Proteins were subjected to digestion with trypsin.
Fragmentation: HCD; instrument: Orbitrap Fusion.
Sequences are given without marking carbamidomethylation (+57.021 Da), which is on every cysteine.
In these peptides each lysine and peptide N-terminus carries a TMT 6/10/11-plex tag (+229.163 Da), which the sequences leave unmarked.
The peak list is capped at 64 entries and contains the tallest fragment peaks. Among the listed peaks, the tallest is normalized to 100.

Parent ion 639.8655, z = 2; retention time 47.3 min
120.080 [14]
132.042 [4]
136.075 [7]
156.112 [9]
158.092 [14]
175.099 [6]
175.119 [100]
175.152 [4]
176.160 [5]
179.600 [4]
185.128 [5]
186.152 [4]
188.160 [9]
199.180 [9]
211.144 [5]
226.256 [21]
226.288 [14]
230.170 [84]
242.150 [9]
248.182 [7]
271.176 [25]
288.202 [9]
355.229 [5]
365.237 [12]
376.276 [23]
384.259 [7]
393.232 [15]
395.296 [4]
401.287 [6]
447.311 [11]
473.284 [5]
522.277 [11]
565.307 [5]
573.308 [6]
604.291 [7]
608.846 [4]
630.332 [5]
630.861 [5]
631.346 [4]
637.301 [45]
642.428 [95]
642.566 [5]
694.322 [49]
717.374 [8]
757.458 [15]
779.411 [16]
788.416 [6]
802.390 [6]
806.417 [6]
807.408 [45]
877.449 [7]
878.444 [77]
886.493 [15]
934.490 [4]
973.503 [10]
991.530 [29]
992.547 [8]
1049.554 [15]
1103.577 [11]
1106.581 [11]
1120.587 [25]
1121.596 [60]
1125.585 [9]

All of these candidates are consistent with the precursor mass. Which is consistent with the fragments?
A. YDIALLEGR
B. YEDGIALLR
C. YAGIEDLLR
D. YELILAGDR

YEDGIALLR, choice B. Series b and y, matched ions: 3 for A, 13 for B, 7 for C and 5 for D.

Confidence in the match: secure
Fragment annotation: {"immonium Y": 136.075, "y_1-NH3": 158.092, "y_1": 175.119, "int(IA)": 185.128, "whole tag": 230.170, "int(GIA)": 242.150, "y_2-NH3": 271.176, "y_2": 288.202, "a_1": 365.237, "y_3-NH3": 384.259, "b_1": 393.232, "y_3": 401.287, "b_2": 522.277, "parent-H2O++": 630.861, "parent-NH3++": 631.346, "b_3": 637.301, "y_6": 642.428, "b_4": 694.322, "y_7": 757.458, "a_5": 779.411, "b_5": 807.408, "b_6": 878.444, "y_8": 886.493, "b_7": 991.530}